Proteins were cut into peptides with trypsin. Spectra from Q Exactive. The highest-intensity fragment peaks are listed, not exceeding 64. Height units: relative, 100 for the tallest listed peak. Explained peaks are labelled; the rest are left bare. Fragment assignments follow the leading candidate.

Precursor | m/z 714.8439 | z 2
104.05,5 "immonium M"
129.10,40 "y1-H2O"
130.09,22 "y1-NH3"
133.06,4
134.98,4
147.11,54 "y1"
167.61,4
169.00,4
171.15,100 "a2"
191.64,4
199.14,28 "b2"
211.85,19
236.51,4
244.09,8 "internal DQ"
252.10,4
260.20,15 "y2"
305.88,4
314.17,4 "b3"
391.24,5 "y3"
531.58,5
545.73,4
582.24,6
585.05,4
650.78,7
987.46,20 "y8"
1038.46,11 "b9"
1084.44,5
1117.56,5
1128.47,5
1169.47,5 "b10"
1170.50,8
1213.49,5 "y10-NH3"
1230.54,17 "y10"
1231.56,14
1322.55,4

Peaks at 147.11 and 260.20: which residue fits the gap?
A residue mass of 113.08, that of leucine or isoleucine (L/I), matches the observed gap of 113.09.

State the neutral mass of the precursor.
1427.673 Da. Working: subtract the proton mass 1.00728 from the m/z, then multiply by 2.

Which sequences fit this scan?
VVDQSNHEEMLK, 0.99